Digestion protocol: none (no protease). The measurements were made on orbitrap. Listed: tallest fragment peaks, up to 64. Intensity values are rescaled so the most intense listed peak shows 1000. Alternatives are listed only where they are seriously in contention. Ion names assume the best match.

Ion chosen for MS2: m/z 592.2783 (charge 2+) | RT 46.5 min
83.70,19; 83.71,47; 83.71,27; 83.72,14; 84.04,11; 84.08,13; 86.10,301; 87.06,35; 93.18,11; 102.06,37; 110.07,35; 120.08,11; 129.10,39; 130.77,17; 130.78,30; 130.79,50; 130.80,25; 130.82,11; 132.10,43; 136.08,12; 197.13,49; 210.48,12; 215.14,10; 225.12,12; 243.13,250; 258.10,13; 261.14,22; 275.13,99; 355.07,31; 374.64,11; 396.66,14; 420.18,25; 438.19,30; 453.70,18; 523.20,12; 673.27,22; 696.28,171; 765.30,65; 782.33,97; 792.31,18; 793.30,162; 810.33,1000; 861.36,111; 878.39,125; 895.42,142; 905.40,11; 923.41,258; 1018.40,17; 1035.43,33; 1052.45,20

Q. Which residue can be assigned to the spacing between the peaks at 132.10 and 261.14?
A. Gap of 129.04 observed, consistent with residue mass 129.04 for glutamate (E).

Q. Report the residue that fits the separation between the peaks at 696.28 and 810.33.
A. The distance between the peaks is 114.05, which fits the residue mass of asparagine (N), 114.04.

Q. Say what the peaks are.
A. 84.04 (imm E-H2O); 86.10 (imm L/I); 87.06 (imm N); 102.06 (imm E); 110.07 (imm H); 132.10 (y1); 136.08 (imm Y); 243.13 (y2-H2O); 261.14 (y2); 275.13 (b2); 396.66 (b7-H2O 2+); 420.18 (b3-H2O); 438.19 (b3); 453.70 (b8-NH3 2+); 696.28 (b6); 782.33 (a7); 792.31 (b7-H2O); 793.30 (b7-NH3); 810.33 (b7); 895.42 (a8); 905.40 (b8-H2O); 923.41 (b8); 1035.43 (b9-NH3); 1052.45 (b9)

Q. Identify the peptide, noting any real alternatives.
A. HHYSGNNIEL
Probability correct: 99%

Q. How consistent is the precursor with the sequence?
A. With a calculated m/z of 592.2782, the error comes to +0.2 ppm.

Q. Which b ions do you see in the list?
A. b2, b3, b6, b7, b8 and b9.